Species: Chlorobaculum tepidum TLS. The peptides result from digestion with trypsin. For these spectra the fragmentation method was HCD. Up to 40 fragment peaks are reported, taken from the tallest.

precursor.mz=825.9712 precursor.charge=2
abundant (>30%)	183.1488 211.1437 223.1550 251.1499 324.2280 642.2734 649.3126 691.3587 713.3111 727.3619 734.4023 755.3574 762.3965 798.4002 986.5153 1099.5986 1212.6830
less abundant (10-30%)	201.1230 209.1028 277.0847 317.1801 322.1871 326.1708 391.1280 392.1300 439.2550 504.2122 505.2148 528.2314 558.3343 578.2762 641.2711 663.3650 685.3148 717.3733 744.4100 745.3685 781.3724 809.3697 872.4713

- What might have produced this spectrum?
  DLPILINQWANVVR (prob. 0.99)

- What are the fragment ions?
  201.1230,a_2+
324.2280,int LPI
326.1708,b_3+
439.2550,b_4+
558.3343,y_5+
744.4100,y_6+
872.4713,y_7+
986.5153,y_8+
1099.5986,y_9+
1212.6830,y_10+

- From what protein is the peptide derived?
  Proline--tRNA ligase (proS, Q8KCD1), residues 127 to 140.